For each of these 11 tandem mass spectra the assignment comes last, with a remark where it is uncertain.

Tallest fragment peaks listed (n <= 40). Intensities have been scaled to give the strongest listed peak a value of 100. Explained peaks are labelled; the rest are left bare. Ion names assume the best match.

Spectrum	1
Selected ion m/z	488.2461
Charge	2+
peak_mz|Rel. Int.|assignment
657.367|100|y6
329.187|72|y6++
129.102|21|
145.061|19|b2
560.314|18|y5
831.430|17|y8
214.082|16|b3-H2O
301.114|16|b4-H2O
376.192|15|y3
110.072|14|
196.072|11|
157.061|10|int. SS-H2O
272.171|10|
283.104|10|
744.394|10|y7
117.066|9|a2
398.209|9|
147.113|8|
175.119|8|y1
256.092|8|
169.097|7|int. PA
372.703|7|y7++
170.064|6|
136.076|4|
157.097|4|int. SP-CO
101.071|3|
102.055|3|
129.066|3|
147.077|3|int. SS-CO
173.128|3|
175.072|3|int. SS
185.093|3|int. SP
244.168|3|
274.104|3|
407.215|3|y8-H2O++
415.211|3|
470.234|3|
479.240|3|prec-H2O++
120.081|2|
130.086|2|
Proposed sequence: GSSSPALSNR
Certainty: 99%
Lower-ranked matches: -

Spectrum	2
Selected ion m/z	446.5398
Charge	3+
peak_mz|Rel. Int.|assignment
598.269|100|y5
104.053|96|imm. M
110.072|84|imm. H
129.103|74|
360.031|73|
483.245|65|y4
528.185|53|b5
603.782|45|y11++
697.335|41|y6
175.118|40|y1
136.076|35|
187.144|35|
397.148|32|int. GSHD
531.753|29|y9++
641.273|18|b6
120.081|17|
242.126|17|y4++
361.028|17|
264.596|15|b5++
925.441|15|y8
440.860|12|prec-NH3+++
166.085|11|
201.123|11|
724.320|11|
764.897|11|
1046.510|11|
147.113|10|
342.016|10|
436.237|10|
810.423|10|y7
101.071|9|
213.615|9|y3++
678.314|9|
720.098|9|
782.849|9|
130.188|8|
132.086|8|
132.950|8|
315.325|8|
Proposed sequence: MGSHDIVDGNHR
Certainty: 99%
Lower-ranked matches: -

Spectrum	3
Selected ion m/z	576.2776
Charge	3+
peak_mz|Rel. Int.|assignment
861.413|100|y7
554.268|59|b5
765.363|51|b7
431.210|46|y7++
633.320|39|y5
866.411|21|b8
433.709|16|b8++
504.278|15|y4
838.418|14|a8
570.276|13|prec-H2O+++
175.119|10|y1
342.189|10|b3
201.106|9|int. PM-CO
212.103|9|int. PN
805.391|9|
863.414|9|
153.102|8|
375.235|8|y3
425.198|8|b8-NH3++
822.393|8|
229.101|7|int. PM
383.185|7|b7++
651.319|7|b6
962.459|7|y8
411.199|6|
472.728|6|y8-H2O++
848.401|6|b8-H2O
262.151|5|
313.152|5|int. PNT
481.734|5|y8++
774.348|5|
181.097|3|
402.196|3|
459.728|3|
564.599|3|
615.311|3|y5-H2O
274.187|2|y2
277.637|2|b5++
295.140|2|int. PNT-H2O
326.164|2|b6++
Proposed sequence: ANRPDPNTPMEETVR
Certainty: 99%
Lower-ranked matches: -

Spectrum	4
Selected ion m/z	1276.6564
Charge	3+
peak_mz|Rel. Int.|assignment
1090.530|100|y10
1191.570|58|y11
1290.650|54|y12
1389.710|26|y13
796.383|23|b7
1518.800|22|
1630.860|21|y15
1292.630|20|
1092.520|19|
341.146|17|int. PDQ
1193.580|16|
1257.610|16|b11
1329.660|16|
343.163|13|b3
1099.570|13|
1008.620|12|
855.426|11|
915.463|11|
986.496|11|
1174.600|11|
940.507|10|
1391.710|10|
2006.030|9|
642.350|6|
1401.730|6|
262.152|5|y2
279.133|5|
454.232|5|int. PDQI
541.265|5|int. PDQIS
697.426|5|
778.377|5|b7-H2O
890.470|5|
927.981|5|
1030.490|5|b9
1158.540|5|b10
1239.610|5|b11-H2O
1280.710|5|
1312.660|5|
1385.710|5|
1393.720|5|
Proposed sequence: ENVPDQISFQVAGGLTALENILQVVTPATNMNTVSR as its M+1 isotope
Certainty: 45%
Lower-ranked matches: ENVPDQISFQVAGGLTALEN(deam)ILQVVTPATNMNTVSR, probability 45%

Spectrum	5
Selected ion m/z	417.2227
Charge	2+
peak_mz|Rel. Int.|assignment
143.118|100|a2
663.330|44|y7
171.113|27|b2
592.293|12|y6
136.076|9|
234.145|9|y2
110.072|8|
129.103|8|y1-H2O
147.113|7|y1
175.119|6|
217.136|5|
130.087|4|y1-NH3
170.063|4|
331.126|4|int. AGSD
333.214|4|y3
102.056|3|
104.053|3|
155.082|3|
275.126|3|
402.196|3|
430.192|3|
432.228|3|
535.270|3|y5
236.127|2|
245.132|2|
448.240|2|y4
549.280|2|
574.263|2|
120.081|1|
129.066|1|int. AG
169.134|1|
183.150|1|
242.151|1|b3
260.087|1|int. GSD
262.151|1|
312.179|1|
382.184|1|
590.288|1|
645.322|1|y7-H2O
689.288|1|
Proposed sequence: GIAGSDVSK
Certainty: 99%
Lower-ranked matches: -

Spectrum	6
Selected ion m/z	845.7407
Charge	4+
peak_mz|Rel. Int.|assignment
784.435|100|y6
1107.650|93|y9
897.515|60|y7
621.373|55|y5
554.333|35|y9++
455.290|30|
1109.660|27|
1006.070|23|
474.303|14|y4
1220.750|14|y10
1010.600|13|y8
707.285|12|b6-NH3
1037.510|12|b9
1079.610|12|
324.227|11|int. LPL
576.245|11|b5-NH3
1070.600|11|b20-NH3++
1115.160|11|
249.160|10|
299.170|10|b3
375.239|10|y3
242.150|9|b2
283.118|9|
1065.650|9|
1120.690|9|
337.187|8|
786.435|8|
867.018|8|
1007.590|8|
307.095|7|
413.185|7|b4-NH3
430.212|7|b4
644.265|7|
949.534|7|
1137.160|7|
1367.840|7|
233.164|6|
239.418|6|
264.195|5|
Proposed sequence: QLGMYMITVIVGLIIHGGIFLPLIYFVVTR as its M+3 isotope
Certainty: 90%
Lower-ranked matches: -

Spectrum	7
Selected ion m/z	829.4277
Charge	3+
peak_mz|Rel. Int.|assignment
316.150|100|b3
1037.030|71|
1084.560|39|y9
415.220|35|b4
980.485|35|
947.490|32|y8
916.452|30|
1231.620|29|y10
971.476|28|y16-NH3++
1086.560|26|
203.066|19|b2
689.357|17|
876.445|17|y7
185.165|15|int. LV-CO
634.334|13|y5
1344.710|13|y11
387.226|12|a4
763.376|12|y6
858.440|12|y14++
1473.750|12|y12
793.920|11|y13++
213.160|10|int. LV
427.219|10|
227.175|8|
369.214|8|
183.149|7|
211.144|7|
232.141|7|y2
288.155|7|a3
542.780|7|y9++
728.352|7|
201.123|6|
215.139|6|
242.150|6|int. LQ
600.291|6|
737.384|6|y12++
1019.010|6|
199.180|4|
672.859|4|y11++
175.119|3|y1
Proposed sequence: SDLVLQDELELFHALEAW(diox)LGR
Certainty: 85%
Lower-ranked matches: -

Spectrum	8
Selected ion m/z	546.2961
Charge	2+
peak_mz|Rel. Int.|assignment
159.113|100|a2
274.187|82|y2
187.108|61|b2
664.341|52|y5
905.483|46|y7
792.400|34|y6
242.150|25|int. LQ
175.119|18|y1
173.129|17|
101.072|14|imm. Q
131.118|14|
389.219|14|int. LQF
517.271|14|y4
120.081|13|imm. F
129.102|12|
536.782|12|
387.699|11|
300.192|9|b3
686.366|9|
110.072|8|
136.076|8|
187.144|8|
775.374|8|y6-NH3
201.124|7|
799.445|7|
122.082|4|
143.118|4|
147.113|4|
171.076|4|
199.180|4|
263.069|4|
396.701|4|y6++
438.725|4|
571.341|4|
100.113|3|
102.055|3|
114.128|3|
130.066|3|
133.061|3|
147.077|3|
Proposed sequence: SVLQFQN(deam)VR
Certainty: 99%
Lower-ranked matches: -

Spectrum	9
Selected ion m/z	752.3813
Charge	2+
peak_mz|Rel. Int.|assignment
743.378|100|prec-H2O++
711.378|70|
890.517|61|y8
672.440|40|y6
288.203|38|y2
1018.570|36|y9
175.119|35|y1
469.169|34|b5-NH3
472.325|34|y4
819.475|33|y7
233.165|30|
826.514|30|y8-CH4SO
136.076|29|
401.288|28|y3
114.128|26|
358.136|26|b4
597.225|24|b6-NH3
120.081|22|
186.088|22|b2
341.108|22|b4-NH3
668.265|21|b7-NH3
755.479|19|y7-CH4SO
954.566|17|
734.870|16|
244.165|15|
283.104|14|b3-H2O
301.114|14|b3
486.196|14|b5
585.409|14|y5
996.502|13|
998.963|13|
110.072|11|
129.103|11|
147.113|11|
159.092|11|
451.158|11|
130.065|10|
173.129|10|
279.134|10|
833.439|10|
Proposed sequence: QGN(deam)GQQAM(ox)SLAILR
Certainty: 98%
Lower-ranked matches: -

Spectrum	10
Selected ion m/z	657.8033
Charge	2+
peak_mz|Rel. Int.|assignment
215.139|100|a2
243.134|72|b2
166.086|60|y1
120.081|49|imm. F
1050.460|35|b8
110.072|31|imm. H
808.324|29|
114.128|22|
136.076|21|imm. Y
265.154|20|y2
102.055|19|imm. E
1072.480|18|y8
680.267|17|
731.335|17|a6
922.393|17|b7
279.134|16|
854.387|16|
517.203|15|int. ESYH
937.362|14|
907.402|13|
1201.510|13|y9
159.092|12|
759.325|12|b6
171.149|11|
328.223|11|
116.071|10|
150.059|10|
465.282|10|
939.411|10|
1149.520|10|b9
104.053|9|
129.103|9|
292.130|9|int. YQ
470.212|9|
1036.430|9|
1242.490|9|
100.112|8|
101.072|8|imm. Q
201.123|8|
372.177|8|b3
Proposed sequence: LEESYHYQVF
Certainty: 99%
Lower-ranked matches: -

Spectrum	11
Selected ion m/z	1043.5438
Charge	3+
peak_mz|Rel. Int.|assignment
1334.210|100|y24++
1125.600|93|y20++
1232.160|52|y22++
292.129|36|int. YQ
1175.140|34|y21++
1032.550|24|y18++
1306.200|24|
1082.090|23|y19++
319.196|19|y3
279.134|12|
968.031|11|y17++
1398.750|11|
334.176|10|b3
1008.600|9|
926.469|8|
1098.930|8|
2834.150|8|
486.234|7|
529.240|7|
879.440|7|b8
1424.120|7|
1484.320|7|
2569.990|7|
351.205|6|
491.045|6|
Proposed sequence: GLYQGFNVSVQ(deam)GIIIYRAAYFGIYDTAK
Certainty: 85%
Lower-ranked matches: -

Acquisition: The sample under study is from Mus musculus. Proteins were subjected to digestion with trypsin. Measurements were performed with Q Exactive as the instrument.